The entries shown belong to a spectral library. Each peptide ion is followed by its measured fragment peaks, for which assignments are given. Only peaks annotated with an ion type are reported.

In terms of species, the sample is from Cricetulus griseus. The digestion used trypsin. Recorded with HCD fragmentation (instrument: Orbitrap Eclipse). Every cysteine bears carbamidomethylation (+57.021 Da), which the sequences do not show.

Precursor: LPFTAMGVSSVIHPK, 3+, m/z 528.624
• 159.112 14 [int(VS-CO)]
• 175.071 8 [int(SS)]
• 183.148 21 [a2]
• 185.165 18 [int(VI-CO)]
• 187.108 11 [int(VS)]
• 211.144 19 [b2]
• 213.159 35 [int(VI)]
• 217.134 14 [int(PF-CO)]
• 244.165 54 [y2]
• 245.129 12 [int(PF)]
• 251.149 13 [int(IH)]
• 340.708 9 [y6 2+]
• 346.175 12 [int(PFT)]
• 350.221 9 [int(VIH)]
• 381.224 22 [y3]
• 384.223 18 [y7 2+]
• 417.212 16 [int(PFTA)]
• 437.250 9 [int(SVIH)]
• 494.307 43 [y4]
• 530.301 20 [b5]
• 548.255 11 [int(PFTAM)]
• 593.375 33 [y5]
• 605.274 26 [int(PFTAMG)]
• 661.336 11 [b6]
• 680.408 52 [y6]
• 690.363 17 [a7]
• 700.344 17 [b7-H2O]
• 718.356 46 [b7]
• 767.439 100 [y7]
• 817.423 11 [b8]
• 923.528 21 [y9]
Match probability: 99%